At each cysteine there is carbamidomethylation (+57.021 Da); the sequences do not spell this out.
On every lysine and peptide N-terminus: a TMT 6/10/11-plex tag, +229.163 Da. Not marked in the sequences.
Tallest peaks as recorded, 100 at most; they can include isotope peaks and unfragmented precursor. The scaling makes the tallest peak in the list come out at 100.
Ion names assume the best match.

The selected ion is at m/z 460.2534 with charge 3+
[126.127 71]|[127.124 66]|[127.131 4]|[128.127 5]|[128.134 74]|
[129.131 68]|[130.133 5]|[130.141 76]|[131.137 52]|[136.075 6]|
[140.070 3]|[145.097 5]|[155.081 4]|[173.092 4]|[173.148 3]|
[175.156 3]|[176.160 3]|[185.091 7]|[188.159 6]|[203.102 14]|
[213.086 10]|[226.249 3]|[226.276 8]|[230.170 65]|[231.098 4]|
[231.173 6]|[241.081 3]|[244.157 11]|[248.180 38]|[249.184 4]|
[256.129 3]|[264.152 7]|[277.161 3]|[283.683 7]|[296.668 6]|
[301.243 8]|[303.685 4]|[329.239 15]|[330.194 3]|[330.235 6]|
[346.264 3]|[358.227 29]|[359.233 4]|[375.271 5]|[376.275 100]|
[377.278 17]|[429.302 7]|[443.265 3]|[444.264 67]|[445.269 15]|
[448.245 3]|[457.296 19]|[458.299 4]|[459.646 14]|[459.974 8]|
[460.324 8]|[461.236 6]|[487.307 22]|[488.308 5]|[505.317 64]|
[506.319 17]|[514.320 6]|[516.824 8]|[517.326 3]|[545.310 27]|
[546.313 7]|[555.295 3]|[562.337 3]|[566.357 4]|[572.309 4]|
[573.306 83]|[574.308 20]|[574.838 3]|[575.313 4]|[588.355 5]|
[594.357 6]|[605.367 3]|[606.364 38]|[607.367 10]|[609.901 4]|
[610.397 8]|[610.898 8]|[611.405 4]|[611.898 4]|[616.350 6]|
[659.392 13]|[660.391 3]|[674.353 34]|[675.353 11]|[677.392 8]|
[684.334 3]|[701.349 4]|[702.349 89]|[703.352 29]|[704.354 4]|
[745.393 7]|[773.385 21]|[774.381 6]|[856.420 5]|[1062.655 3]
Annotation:
reporter	126.127
reporter	127.124
reporter	127.131
reporter	128.127
reporter	128.134
reporter	129.131
reporter	130.133
reporter	130.141
reporter	131.137
AT-28 internal	145.097
AT-18 internal	155.081
AT internal	173.092
TE-28 internal	203.102
TE-18 internal	213.086
whole tag	230.170
TE internal	231.098
whole tag 13C	231.173
y2-18^2	244.157
a1	301.243
y3^2	303.685
b1	329.239
y1	376.275
y1 13C	377.278
b2	444.264
b2 13C	445.269
y2-18	487.307
y2-18 13C	488.308
y2	505.317
y2 13C	506.319
a3	545.310
a3 13C	546.313
b3-18	555.295
b3	573.306
b3 13C	574.308
b3 13C2	575.313
y3-18	588.355
y3	606.364
y3 13C	607.367
y4-18	659.392
y4-18 13C	660.391
a4	674.353
a4 13C	675.353
b4-18	684.334
b4	702.349
b4 13C	703.352
b4 13C2	704.354
a5	745.393
b5	773.385
b6-18	856.420
Top hit: VDEEATEK, 99%
PTMs: only the fixed ones; Chemical formula: C53[13C]8H101N11[15N]2O22; Theoretical neutral mass: 1377.7393 Da; Share of listed intensity explained: 80%; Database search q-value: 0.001; Protein's organism: Homo sapiens; Residues whose order the peaks leave open: none

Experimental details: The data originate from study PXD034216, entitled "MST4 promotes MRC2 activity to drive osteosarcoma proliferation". The sample was prepared from Homo sapiens. The sample: strain: SaOS-2; material: osteosarcoma cells; tmt mix: MST4 overexpression and empty vector control, three replicates each. enzyme=trypsin. Tandem mass spectra were obtained on Orbitrap Fusion by means of HCD fragmentation.